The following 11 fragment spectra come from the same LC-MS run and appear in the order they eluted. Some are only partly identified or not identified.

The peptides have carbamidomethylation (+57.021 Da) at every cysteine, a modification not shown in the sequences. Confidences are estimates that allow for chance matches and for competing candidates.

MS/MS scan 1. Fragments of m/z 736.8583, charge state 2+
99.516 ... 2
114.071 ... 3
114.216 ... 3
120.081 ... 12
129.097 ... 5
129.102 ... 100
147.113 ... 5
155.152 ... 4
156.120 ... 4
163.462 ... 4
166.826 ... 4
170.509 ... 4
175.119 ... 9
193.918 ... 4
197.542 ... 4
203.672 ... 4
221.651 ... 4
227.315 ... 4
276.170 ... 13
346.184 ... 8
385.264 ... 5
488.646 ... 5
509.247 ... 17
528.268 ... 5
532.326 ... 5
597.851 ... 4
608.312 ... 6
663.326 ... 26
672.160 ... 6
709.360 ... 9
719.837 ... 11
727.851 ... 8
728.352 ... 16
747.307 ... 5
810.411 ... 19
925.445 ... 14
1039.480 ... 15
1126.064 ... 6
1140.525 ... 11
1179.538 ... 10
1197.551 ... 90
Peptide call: FKGTNN(+0.98)TTVYGNR, 95%
Precursor mass error: -2.4 ppm
Residues the ladder does not order: G11-N12
Fragment ions:
99.516 ... 2 ?
114.071 ... 3 ?
114.216 ... 3 ?
120.081 ... 12 immonium F
129.097 ... 5 ?
129.102 ... 100 ?
147.113 ... 5 ?
155.152 ... 4 ?
156.120 ... 4 ?
163.462 ... 4 ?
166.826 ... 4 ?
170.509 ... 4 ?
175.119 ... 9 y1
193.918 ... 4 ?
197.542 ... 4 ?
203.672 ... 4 ?
221.651 ... 4 ?
227.315 ... 4 ?
276.170 ... 13 b2
346.184 ... 8 y3
385.264 ... 5 ?
488.646 ... 5 ?
509.247 ... 17 y4
528.268 ... 5 ?
532.326 ... 5 ?
597.851 ... 4 ?
608.312 ... 6 y5
663.326 ... 26 y12++
672.160 ... 6 ?
709.360 ... 9 y6
719.837 ... 11 ?
727.851 ... 8 prec-H2O++
728.352 ... 16 prec-NH3++
747.307 ... 5 ?
810.411 ... 19 y7
925.445 ... 14 y8
1039.480 ... 15 y9
1126.064 ... 6 ?
1140.525 ... 11 y10
1179.538 ... 10 y11-H2O
1197.551 ... 90 y11

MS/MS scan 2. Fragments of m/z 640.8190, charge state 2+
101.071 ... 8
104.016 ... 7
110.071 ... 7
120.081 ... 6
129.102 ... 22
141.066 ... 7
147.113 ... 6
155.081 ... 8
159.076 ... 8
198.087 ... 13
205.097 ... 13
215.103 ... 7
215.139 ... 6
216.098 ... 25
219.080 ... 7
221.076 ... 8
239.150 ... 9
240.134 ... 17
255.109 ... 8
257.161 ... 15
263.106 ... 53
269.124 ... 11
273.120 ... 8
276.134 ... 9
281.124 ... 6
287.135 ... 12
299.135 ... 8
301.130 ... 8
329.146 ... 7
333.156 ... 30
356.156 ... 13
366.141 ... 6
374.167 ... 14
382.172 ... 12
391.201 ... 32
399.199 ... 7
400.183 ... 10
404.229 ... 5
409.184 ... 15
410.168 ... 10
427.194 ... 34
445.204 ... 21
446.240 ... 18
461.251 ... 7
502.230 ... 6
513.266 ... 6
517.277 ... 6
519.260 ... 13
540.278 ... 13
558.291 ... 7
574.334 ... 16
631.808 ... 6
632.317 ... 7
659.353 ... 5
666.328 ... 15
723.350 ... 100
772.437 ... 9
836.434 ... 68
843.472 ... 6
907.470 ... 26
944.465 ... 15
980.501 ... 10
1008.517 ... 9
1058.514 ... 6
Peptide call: GTNTAIGFQKPM(+15.99), 99%
Precursor mass error: +0.3 ppm
Residues the ladder does not order: G1-T2, P11-M12
Fragment ions:
101.071 ... 8 immonium Q
104.016 ... 7 ?
110.071 ... 7 ?
120.081 ... 6 immonium F
129.102 ... 22 ?
141.066 ... 7 b2-H2O
147.113 ... 6 ?
155.081 ... 8 ?
159.076 ... 8 b2
198.087 ... 13 int. TN-H2O
205.097 ... 13 int. GF
215.103 ... 7 ?
215.139 ... 6 ?
216.098 ... 25 int. TN
219.080 ... 7 ?
221.076 ... 8 ?
239.150 ... 9 ?
240.134 ... 17 ?
255.109 ... 8 b3-H2O
257.161 ... 15 int. QK
263.106 ... 53 y2
269.124 ... 11 int. NTA-H2O
273.120 ... 8 b3
276.134 ... 9 int. FQ
281.124 ... 6 ?
287.135 ... 12 int. NTA
299.135 ... 8 ?
301.130 ... 8 ?
329.146 ... 7 ?
333.156 ... 30 int. GFQ
356.156 ... 13 b4-H2O
366.141 ... 6 ?
374.167 ... 14 b4
382.172 ... 12 ?
391.201 ... 32 y3
399.199 ... 7 ?
400.183 ... 10 ?
404.229 ... 5 int. FQK
409.184 ... 15 ?
410.168 ... 10 ?
427.194 ... 34 b5-H2O
445.204 ... 21 b5
446.240 ... 18 int. IGFQ
461.251 ... 7 int. GFQK
502.230 ... 6 y4-NH3
513.266 ... 6 ?
517.277 ... 6 ?
519.260 ... 13 y4
540.278 ... 13 b6-H2O
558.291 ... 7 b6
574.334 ... 16 ?
631.808 ... 6 prec-H2O++
632.317 ... 7 ?
659.353 ... 5 y6-CH4SO
666.328 ... 15 y5
723.350 ... 100 y6
772.437 ... 9 y7-CH4SO
836.434 ... 68 y7
843.472 ... 6 y8-CH4SO
907.470 ... 26 y8
944.465 ... 15 ?
980.501 ... 10 ?
1008.517 ... 9 y9
1058.514 ... 6 ?

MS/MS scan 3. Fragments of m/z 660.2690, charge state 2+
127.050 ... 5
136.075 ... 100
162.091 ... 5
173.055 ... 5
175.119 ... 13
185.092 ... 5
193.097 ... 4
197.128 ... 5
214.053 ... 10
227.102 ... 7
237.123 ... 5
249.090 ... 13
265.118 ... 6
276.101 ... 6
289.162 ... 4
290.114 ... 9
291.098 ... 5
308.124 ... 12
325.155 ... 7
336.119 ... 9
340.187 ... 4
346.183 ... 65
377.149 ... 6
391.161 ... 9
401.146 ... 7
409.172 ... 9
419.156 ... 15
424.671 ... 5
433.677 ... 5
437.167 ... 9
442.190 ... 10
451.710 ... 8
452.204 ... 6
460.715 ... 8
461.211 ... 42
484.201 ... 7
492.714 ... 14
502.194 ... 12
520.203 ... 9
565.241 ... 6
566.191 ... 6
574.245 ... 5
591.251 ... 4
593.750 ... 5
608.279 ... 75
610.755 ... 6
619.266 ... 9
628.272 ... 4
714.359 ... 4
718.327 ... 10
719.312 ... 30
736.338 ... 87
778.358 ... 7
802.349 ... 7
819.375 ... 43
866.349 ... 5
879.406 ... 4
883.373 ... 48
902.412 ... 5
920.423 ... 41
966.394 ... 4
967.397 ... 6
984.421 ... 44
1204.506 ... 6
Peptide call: N(+0.98)GYTM(+15.99)QFDGNR, 99%
Precursor mass error: -1.0 ppm
Residues the ladder does not order: none
Fragment ions:
127.050 ... 5 ?
136.075 ... 100 immonium Y
162.091 ... 5 ?
173.055 ... 5 b2
175.119 ... 13 y1
185.092 ... 5 ?
193.097 ... 4 ?
197.128 ... 5 ?
214.053 ... 10 ?
227.102 ... 7 ?
237.123 ... 5 int. YT-CO
249.090 ... 13 int. TM(+15.99)
265.118 ... 6 int. YT
276.101 ... 6 int. M(+15.99)Q
289.162 ... 4 y2
290.114 ... 9 ?
291.098 ... 5 ?
308.124 ... 12 a3
325.155 ... 7 ?
336.119 ... 9 b3
340.187 ... 4 ?
346.183 ... 65 y3
377.149 ... 6 int. TM(+15.99)Q
391.161 ... 9 int. QFD
401.146 ... 7 ?
409.172 ... 9 a4
419.156 ... 15 b4-H2O
424.671 ... 5 ?
433.677 ... 5 y7-NH3++
437.167 ... 9 b4
442.190 ... 10 y7++
451.710 ... 8 ?
452.204 ... 6 ?
460.715 ... 8 y8-CH4SO++
461.211 ... 42 y4
484.201 ... 7 y8-NH3++
492.714 ... 14 y8++
502.194 ... 12 ?
520.203 ... 9 b5-CH4SO
565.241 ... 6 y9-H2O++
566.191 ... 6 b5-H2O
574.245 ... 5 y9++
591.251 ... 4 y5-NH3
593.750 ... 5 y10-H2O++
608.279 ... 75 y5
610.755 ... 6 ?
619.266 ... 9 ?
628.272 ... 4 prec-CH4SO++
714.359 ... 4 ?
718.327 ... 10 y6-H2O
719.312 ... 30 y6-NH3
736.338 ... 87 y6
778.358 ... 7 ?
802.349 ... 7 ?
819.375 ... 43 y7-CH4SO
866.349 ... 5 y7-NH3
879.406 ... 4 ?
883.373 ... 48 y7
902.412 ... 5 ?
920.423 ... 41 y8-CH4SO
966.394 ... 4 ?
967.397 ... 6 y8-NH3
984.421 ... 44 y8
1204.506 ... 6 y10

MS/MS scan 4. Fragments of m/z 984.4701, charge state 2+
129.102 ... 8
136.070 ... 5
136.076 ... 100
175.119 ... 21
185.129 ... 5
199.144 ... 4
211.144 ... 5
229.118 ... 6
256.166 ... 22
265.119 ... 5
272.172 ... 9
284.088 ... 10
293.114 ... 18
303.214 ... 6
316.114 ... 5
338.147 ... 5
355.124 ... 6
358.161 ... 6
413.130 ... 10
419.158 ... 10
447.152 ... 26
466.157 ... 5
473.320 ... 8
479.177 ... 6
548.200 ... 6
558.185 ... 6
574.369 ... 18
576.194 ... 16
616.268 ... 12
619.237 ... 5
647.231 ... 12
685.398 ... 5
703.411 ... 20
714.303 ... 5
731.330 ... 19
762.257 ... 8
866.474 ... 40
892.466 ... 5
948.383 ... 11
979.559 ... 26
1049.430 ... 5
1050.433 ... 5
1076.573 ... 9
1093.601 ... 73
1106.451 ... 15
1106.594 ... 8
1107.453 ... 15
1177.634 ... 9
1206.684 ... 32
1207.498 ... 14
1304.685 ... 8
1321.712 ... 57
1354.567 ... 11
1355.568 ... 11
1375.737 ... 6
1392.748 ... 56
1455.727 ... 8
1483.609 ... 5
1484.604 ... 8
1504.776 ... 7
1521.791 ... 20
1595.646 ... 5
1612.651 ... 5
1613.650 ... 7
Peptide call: N(-17.03)DAYEADINLYETGLKR, 70% or another sequence or form, 30%
Fragment ions:
129.102 ... 8 ?
136.070 ... 5 ?
136.076 ... 100 immonium Y
175.119 ... 21 y1
185.129 ... 5 ?
199.144 ... 4 ?
211.144 ... 5 ?
229.118 ... 6 int. DI
256.166 ... 22 ?
265.119 ... 5 int. YE-CO
272.172 ... 9 ?
284.088 ... 10 b3
293.114 ... 18 int. YE
303.214 ... 6 y2
316.114 ... 5 int. EAD
338.147 ... 5 ?
355.124 ... 6 ?
358.161 ... 6 ?
413.130 ... 10 ?
419.158 ... 10 a4
447.152 ... 26 b4
466.157 ... 5 ?
473.320 ... 8 y4
479.177 ... 6 int. DAYE
548.200 ... 6 a5
558.185 ... 6 b5-H2O
574.369 ... 18 y5
576.194 ... 16 b5
616.268 ... 12 ?
619.237 ... 5 a6
647.231 ... 12 b6
685.398 ... 5 y6-H2O
703.411 ... 20 y6
714.303 ... 5 ?
731.330 ... 19 ?
762.257 ... 8 b7
866.474 ... 40 y7
892.466 ... 5 ?
948.383 ... 11 ?
979.559 ... 26 y8
1049.430 ... 5 ?
1050.433 ... 5 ?
1076.573 ... 9 y9-NH3
1093.601 ... 73 y9
1106.451 ... 15 ?
1106.594 ... 8 ?
1107.453 ... 15 ?
1177.634 ... 9 ?
1206.684 ... 32 y10
1207.498 ... 14 ?
1304.685 ... 8 y11-NH3
1321.712 ... 57 y11
1354.567 ... 11 ?
1355.568 ... 11 ?
1375.737 ... 6 ?
1392.748 ... 56 y12
1455.727 ... 8 ?
1483.609 ... 5 ?
1484.604 ... 8 ?
1504.776 ... 7 y13-NH3
1521.791 ... 20 y13
1595.646 ... 5 ?
1612.651 ... 5 ?
1613.650 ... 7 ?

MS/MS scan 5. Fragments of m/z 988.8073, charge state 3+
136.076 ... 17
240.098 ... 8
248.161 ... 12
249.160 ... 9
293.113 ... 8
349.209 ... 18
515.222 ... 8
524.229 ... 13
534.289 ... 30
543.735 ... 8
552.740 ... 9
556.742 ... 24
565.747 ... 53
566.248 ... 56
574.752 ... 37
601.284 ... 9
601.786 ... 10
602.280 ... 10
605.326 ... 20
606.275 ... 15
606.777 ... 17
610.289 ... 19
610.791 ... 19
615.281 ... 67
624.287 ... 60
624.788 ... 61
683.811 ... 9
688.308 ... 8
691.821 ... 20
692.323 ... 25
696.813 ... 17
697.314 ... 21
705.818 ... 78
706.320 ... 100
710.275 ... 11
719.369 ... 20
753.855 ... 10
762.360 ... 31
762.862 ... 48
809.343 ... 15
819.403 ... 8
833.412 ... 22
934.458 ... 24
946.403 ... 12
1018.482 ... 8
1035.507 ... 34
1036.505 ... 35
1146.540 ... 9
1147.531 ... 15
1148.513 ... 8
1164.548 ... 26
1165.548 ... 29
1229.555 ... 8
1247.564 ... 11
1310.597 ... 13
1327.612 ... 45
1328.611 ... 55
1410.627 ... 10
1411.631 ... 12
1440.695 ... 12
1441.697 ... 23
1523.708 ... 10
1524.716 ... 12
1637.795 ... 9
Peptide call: unknown

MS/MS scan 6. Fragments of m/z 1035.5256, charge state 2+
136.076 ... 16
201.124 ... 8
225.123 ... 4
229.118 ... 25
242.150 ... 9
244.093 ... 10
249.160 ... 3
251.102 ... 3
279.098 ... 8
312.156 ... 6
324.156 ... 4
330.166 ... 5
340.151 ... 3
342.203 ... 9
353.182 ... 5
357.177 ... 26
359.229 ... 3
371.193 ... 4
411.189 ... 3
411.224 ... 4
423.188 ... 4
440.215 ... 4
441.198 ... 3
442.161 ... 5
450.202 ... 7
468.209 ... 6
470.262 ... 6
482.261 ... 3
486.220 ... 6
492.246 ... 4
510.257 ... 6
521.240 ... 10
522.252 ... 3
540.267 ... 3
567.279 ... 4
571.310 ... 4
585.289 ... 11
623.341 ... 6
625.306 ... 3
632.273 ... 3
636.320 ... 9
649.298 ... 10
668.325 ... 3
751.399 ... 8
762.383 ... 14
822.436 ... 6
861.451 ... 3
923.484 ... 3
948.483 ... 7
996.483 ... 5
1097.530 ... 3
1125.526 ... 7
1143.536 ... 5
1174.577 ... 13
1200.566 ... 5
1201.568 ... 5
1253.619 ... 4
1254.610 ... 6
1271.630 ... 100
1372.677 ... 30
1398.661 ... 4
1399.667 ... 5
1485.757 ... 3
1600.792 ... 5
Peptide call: (+26.02)-TTQDLLDIEM(+15.99)KWGKHGR, 30% or (+26.02)-TTQLDLDIEM(+15.99)KWGKHGR, 5% or another sequence or form, 65%
Fragment ions (first sequence):
136.076 ... 16 ?
201.124 ... 8 a2
225.123 ... 4 ?
229.118 ... 25 b2
242.150 ... 9 ?
244.093 ... 10 ?
249.160 ... 3 ?
251.102 ... 3 ?
279.098 ... 8 ?
312.156 ... 6 ?
324.156 ... 4 ?
330.166 ... 5 ?
340.151 ... 3 b3-NH3
342.203 ... 9 int. DLL
353.182 ... 5 ?
357.177 ... 26 b3
359.229 ... 3 ?
371.193 ... 4 ?
411.189 ... 3 ?
411.224 ... 4 ?
423.188 ... 4 ?
440.215 ... 4 ?
441.198 ... 3 ?
442.161 ... 5 ?
450.202 ... 7 ?
468.209 ... 6 ?
470.262 ... 6 int. QDLL
482.261 ... 3 ?
486.220 ... 6 ?
492.246 ... 4 ?
510.257 ... 6 ?
521.240 ... 10 ?
522.252 ... 3 ?
540.267 ... 3 ?
567.279 ... 4 b5-H2O
571.310 ... 4 ?
585.289 ... 11 b5
623.341 ... 6 ?
625.306 ... 3 ?
632.273 ... 3 ?
636.320 ... 9 ?
649.298 ... 10 ?
668.325 ... 3 ?
751.399 ... 8 ?
762.383 ... 14 ?
822.436 ... 6 ?
861.451 ... 3 ?
923.484 ... 3 ?
948.483 ... 7 ?
996.483 ... 5 ?
1097.530 ... 3 ?
1125.526 ... 7 ?
1143.536 ... 5 ?
1174.577 ... 13 ?
1200.566 ... 5 ?
1201.568 ... 5 ?
1253.619 ... 4 ?
1254.610 ... 6 ?
1271.630 ... 100 ?
1372.677 ... 30 y11
1398.661 ... 4 ?
1399.667 ... 5 ?
1485.757 ... 3 y12
1600.792 ... 5 ?

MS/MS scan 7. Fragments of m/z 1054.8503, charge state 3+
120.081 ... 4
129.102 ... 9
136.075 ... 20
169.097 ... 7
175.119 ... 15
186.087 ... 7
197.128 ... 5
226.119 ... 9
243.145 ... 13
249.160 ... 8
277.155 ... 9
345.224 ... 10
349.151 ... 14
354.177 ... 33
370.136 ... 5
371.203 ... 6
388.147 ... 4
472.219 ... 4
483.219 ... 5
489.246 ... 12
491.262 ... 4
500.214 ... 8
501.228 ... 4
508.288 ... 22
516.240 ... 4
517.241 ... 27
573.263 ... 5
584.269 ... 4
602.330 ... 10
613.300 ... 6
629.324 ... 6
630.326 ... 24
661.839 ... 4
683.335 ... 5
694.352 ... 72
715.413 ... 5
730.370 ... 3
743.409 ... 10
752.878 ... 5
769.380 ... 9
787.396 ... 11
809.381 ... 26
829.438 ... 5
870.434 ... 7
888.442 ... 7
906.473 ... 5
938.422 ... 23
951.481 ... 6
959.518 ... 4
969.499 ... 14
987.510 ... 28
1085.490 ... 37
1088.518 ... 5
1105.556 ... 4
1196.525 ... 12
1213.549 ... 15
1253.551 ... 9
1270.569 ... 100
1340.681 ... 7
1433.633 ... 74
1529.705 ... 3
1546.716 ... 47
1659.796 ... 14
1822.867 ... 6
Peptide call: GTKN(+0.98)GNTITVPAGQYILYGQFEDGEYGIR, 70% or GTKNGN(+0.98)TITVPAGQYILYGQFEDGEYGIR, 20% or another sequence or form, 10%
Fragment ions (first sequence):
120.081 ... 4 immonium F
129.102 ... 9 ?
136.075 ... 20 immonium Y
169.097 ... 7 int. PA
175.119 ... 15 y1
186.087 ... 7 int. GQ
197.128 ... 5 int. VP
226.119 ... 9 int. PAG
243.145 ... 13 ?
249.160 ... 8 int. YI-CO
277.155 ... 9 int. YI
345.224 ... 10 y3
349.151 ... 14 int. GQY
354.177 ... 33 int. PAGQ
370.136 ... 5 ?
371.203 ... 6 ?
388.147 ... 4 int. N(+0.98)GNT
472.219 ... 4 ?
483.219 ... 5 ?
489.246 ... 12 ?
491.262 ... 4 y4-NH3
500.214 ... 8 ?
501.228 ... 4 ?
508.288 ... 22 y4
516.240 ... 4 ?
517.241 ... 27 int. PAGQY
573.263 ... 5 b6
584.269 ... 4 ?
602.330 ... 10 ?
613.300 ... 6 ?
629.324 ... 6 ?
630.326 ... 24 int. PAGQYI
661.839 ... 4 b14-H2O++
683.335 ... 5 ?
694.352 ... 72 y6
715.413 ... 5 ?
730.370 ... 3 ?
743.409 ... 10 ?
752.878 ... 5 ?
769.380 ... 9 b8-H2O
787.396 ... 11 b8
809.381 ... 26 y7
829.438 ... 5 ?
870.434 ... 7 b9-H2O
888.442 ... 7 b9
906.473 ... 5 ?
938.422 ... 23 y8
951.481 ... 6 ?
959.518 ... 4 a10
969.499 ... 14 b10-H2O
987.510 ... 28 b10
1085.490 ... 37 y9
1088.518 ... 5 y19++
1105.556 ... 4 ?
1196.525 ... 12 y10-NH3
1213.549 ... 15 y10
1253.551 ... 9 y11-NH3
1270.569 ... 100 y11
1340.681 ... 7 b14
1433.633 ... 74 y12
1529.705 ... 3 ?
1546.716 ... 47 y13
1659.796 ... 14 y14
1822.867 ... 6 y15

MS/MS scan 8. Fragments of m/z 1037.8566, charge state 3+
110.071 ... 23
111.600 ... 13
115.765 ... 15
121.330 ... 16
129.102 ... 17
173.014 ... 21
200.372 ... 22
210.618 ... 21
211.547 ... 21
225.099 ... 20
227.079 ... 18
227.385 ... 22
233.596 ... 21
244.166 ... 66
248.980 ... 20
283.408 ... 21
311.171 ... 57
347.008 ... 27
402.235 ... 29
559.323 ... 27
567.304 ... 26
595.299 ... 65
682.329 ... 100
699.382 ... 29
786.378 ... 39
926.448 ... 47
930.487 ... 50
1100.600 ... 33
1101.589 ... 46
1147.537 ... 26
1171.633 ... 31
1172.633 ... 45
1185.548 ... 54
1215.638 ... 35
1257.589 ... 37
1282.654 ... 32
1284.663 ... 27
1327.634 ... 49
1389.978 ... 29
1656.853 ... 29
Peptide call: (+26.02)-VGGAFHSPFMQAAKDELQAGIEATNIASPK, 40% or another sequence or form, 60%
Fragment ions:
110.071 ... 23 immonium H
111.600 ... 13 ?
115.765 ... 15 ?
121.330 ... 16 ?
129.102 ... 17 y1-H2O
173.014 ... 21 ?
200.372 ... 22 ?
210.618 ... 21 ?
211.547 ... 21 ?
225.099 ... 20 int. HS
227.079 ... 18 ?
227.385 ... 22 ?
233.596 ... 21 ?
244.166 ... 66 y2
248.980 ... 20 ?
283.408 ... 21 ?
311.171 ... 57 b4
347.008 ... 27 ?
402.235 ... 29 y4
559.323 ... 27 ?
567.304 ... 26 a6
595.299 ... 65 b6
682.329 ... 100 b7
699.382 ... 29 ?
786.378 ... 39 ?
926.448 ... 47 b9
930.487 ... 50 y9
1100.600 ... 33 y11
1101.589 ... 46 ?
1147.537 ... 26 b22-NH3++
1171.633 ... 31 y12
1172.633 ... 45 ?
1185.548 ... 54 b11
1215.638 ... 35 y23++
1257.589 ... 37 ?
1282.654 ... 32 y13-NH3
1284.663 ... 27 ?
1327.634 ... 49 b13
1389.978 ... 29 ?
1656.853 ... 29 y16

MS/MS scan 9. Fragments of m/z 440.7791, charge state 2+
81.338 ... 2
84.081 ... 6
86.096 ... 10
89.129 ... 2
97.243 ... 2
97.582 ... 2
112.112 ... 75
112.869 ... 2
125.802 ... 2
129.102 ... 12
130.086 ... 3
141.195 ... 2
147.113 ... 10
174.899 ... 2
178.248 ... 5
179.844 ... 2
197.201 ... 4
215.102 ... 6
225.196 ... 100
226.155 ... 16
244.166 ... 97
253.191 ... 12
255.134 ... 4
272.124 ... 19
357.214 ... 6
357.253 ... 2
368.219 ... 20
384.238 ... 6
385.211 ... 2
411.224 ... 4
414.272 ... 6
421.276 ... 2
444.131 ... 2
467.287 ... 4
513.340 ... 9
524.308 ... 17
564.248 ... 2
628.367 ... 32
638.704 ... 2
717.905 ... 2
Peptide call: (+26.02)-LIDVGLPK, 90%
Precursor mass error: +0.8 ppm
Residues the ladder does not order: L1-I2
Fragment ions:
81.338 ... 2 ?
84.081 ... 6 immonium K-NH3
86.096 ... 10 immonium L/I
89.129 ... 2 ?
97.243 ... 2 ?
97.582 ... 2 ?
112.112 ... 75 a1
112.869 ... 2 ?
125.802 ... 2 ?
129.102 ... 12 y1-H2O
130.086 ... 3 y1-NH3
141.195 ... 2 ?
147.113 ... 10 y1
174.899 ... 2 ?
178.248 ... 5 ?
179.844 ... 2 ?
197.201 ... 4 ?
215.102 ... 6 int. DV
225.196 ... 100 a2
226.155 ... 16 y2-H2O
244.166 ... 97 y2
253.191 ... 12 b2
255.134 ... 4 ?
272.124 ... 19 int. DVG
357.214 ... 6 ?
357.253 ... 2 y3
368.219 ... 20 b3
384.238 ... 6 ?
385.211 ... 2 int. IDVG
411.224 ... 4 ?
414.272 ... 6 y4
421.276 ... 2 ?
444.131 ... 2 ?
467.287 ... 4 b4
513.340 ... 9 y5
524.308 ... 17 b5
564.248 ... 2 ?
628.367 ... 32 y6
638.704 ... 2 ?
717.905 ... 2 ?

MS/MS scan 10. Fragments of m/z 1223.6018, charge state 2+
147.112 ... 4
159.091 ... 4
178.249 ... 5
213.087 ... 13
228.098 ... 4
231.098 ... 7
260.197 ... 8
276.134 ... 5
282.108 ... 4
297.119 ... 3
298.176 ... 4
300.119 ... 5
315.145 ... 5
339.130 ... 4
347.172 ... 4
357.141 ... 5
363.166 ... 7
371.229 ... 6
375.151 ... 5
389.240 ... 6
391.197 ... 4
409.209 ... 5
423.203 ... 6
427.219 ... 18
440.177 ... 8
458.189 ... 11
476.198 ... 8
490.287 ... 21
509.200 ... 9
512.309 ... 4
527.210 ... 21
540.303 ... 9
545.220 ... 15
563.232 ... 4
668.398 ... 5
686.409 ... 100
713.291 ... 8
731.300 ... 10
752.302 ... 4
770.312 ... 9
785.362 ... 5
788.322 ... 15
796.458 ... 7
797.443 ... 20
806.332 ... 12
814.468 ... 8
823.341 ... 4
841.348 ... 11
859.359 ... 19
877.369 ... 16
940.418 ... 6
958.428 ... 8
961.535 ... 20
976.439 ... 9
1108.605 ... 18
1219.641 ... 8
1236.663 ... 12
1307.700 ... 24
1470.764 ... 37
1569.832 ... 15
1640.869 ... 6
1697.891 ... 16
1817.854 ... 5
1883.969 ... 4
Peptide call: (+42.01)-TSSGTSWGAVYAQFFQPVTEIK, 85% or another sequence or form, 15%
Precursor mass error: +1.6 ppm
Residues the ladder does not order: T1-S2, S3-G4, P17-V18
Fragment ions:
147.112 ... 4 y1
159.091 ... 4 immonium W
178.249 ... 5 ?
213.087 ... 13 b2-H2O
228.098 ... 4 ?
231.098 ... 7 b2
260.197 ... 8 y2
276.134 ... 5 int. QF
282.108 ... 4 ?
297.119 ... 3 ?
298.176 ... 4 int. PVT
300.119 ... 5 b3-H2O
315.145 ... 5 int. WGA
339.130 ... 4 ?
347.172 ... 4 int. AQF
357.141 ... 5 b4-H2O
363.166 ... 7 int. YAQ
371.229 ... 6 y3-H2O
375.151 ... 5 b4
389.240 ... 6 y3
391.197 ... 4 int. GAVY
409.209 ... 5 ?
423.203 ... 6 int. QFF
427.219 ... 18 int. PVTE
440.177 ... 8 ?
458.189 ... 11 b5-H2O
476.198 ... 8 b5
490.287 ... 21 y4
509.200 ... 9 ?
512.309 ... 4 ?
527.210 ... 21 ?
540.303 ... 9 int. PVTEI
545.220 ... 15 b6-H2O
563.232 ... 4 b6
668.398 ... 5 y6-H2O
686.409 ... 100 y6
713.291 ... 8 ?
731.300 ... 10 b7-H2O
752.302 ... 4 ?
770.312 ... 9 ?
785.362 ... 5 ?
788.322 ... 15 b8-H2O
796.458 ... 7 y7-H2O
797.443 ... 20 y7-NH3
806.332 ... 12 b8
814.468 ... 8 y7
823.341 ... 4 ?
841.348 ... 11 ?
859.359 ... 19 b9-H2O
877.369 ... 16 b9
940.418 ... 6 ?
958.428 ... 8 b10-H2O
961.535 ... 20 y8
976.439 ... 9 b10
1108.605 ... 18 y9
1219.641 ... 8 y10-NH3
1236.663 ... 12 y10
1307.700 ... 24 y11
1470.764 ... 37 y12
1569.832 ... 15 y13
1640.869 ... 6 y14
1697.891 ... 16 y15
1817.854 ... 5 ?
1883.969 ... 4 y16

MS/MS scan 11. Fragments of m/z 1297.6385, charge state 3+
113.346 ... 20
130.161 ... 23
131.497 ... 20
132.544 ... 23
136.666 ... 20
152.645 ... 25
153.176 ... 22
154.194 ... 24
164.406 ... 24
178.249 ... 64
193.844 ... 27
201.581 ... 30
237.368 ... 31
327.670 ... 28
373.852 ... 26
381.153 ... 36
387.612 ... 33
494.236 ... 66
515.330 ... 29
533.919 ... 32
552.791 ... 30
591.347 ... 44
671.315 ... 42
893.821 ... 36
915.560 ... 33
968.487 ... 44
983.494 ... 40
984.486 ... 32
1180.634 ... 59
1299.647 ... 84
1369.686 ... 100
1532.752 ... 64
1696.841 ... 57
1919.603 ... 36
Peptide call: DHGALPYTIIVSATAADPAAMQYYAPFAGAAIGEYFR via the M+1 peak, 90%
Source protein: ATP synthase subunit alpha (atpA, A0A0H5B643)
Protein's organism: Prevotella intermedia
Residues the ladder does not order: D1-A4, P6-I9, I10-V11, S12-D17, P18-Y23, A25-A28, G29-I32, G33-R37
Fragment ions:
113.346 ... 20 ?
130.161 ... 23 ?
131.497 ... 20 ?
132.544 ... 23 ?
136.666 ... 20 ?
152.645 ... 25 ?
153.176 ... 22 ?
154.194 ... 24 ?
164.406 ... 24 ?
178.249 ... 64 ?
193.844 ... 27 ?
201.581 ... 30 ?
237.368 ... 31 ?
327.670 ... 28 ?
373.852 ... 26 ?
381.153 ... 36 b4
387.612 ... 33 ?
494.236 ... 66 b5
515.330 ... 29 ?
533.919 ... 32 ?
552.791 ... 30 ?
591.347 ... 44 ?
671.315 ... 42 y5
893.821 ... 36 ?
915.560 ... 33 ?
968.487 ... 44 b9
983.494 ... 40 y9
984.486 ... 32 ?
1180.634 ... 59 b11
1299.647 ... 84 ?
1369.686 ... 100 y13
1532.752 ... 64 y14
1696.841 ... 57 b17
1919.603 ... 36 ?

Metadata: Sample source (organism): Prevotella intermedia ATCC 25611 = DSM 20706. Recorded for this sample: strain: ATCC 25611. Enzyme: trypsin. Source instrument: Orbitrap Fusion Lumos.